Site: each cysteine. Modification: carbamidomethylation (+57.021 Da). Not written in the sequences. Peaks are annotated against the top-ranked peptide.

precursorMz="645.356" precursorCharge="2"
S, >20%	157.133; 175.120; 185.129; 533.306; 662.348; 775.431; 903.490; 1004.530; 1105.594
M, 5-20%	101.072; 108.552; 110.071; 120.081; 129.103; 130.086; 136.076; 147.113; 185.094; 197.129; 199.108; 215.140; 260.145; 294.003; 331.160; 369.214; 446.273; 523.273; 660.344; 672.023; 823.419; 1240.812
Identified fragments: 175.12 = y1 +R, 446.27 = y4 +VTA, 533.31 = y5 +S, 662.35 = y6 +E, 775.43 = y7 +L, 903.49 = y8 +Q, 1004.53 = y9 +T, 1105.59 = y10 +T, 185.13 = b2 +AL, 369.21 = b4-H2O, 157.13 = a2, 197.13 = LT-H2O internal, 215.14 = LT internal, 331.16 = TTQ internal, 101.07 = imm(Q)
Best hit: ALTTQLESVTAR
Conf.: confident, 99%
Close rivals: -
Mods: none | Explained intensity: 77% | Bond coverage: 8 of 11 | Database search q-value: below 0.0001 | Measured neutral mass: 1288.697 Da

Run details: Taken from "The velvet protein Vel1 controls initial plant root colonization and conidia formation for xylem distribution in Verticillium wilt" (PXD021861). The sample was prepared from Verticillium dahliae JR2. The sample: strain: JR2; material: mycelium; medium: potato dextrose medium; time: 72 h growth; extract: GFP-Trap affinity pull-down. Enzyme used for proteolysis: trypsin. MS/MS acquired on Q Exactive HF. These are deconvoluted peaks, so an ion of higher charge, the precursor included, can appear at its 1+ m/z.